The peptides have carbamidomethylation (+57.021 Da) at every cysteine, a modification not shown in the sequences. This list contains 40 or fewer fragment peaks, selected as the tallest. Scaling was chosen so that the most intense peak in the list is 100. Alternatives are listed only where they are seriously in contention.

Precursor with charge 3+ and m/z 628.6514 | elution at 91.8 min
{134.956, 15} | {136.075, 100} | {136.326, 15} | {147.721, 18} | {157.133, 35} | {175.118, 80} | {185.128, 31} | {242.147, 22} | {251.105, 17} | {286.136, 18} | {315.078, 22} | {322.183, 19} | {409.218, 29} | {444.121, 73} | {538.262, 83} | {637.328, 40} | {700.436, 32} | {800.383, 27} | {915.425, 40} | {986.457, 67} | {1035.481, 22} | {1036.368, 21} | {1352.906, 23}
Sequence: ALGIDVESIADYVESFR, very high, 99%
PTMs: none | Formula: C84H130N20O29 | Calculated mass: 1882.9313 Da | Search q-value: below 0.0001 | Source protein: aspartate--tRNA ligase (PTTT1_LOCUS7921, A0A8J9TF93) | Taxon: Phaeodactylum tricornutum | Order not shown by the fragments: A1-L2, I4-I9
Ion assignments:
m/z 175.12: y1
m/z 322.18: y2
m/z 409.22: y3
m/z 538.26: y4
m/z 637.33: y5
m/z 800.38: y6
m/z 915.43: y7
m/z 986.46: y8
m/z 185.13: b2
m/z 242.15: b3
m/z 157.13: a2
m/z 286.14: GID internal
m/z 136.08: imm(Y)

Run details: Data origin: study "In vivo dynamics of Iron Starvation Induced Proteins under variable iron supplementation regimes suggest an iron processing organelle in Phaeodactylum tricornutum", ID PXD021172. Organism: Phaeodactylum tricornutum. Cells grown in Mf medium, then 3 days iron-deficient ± 1 µM Ga(III)-DFCH; sonication with digitonin, acetone precipitation, trypsin digestion, ZipTip desalting; nanoLC C18 50 cm, 2 h gradient, Q Exactive Plus, HCD Top20 DDA. Experimental condition: material: cells. Digestion: trypsin. Note that the instrument was Q Exactive Plus.